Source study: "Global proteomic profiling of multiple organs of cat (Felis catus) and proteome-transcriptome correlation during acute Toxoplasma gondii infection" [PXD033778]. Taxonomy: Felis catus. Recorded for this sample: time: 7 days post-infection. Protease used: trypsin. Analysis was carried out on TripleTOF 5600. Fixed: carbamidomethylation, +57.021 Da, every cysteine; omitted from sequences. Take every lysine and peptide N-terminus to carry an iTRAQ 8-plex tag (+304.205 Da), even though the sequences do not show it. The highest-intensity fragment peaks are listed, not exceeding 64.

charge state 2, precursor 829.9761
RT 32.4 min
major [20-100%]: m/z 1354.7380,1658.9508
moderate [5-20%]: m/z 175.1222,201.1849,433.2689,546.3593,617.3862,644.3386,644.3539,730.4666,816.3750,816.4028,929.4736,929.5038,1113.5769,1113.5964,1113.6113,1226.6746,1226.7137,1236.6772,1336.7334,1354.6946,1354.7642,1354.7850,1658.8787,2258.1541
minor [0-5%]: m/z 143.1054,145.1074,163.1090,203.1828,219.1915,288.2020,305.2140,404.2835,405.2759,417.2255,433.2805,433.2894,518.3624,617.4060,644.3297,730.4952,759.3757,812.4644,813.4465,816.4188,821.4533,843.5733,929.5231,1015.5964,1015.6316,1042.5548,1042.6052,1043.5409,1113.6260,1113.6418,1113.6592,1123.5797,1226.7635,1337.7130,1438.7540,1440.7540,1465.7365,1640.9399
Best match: QLAIIGDNINQR (prob. 99%)
Modifications: only the fixed ones
Matched intensity: 49%
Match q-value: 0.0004
Protein match: BCL2 antagonist/killer 1 (BAK1, A0ABI7ZYD8)
Location: 77-88
Taxon: Felis catus
Measured neutral mass: 1657.938 Da
Fragment matches: 175.1222 y1; 417.2255 y3; 644.3539 y5; 759.3757 y6; 816.4028 y7; 929.4736 y8; 1042.5548 y9; 1113.5964 y10; 1226.6746 y11; 433.2689 b1; 546.3593 b2; 617.3862 b3; 730.4666 b4; 843.5733 b5; 1015.5964 b7; 405.2759 a1; 518.3624 a2; 821.4533 precursor-NH3^2+; 1658.9508 precursor; 305.2140 intact tag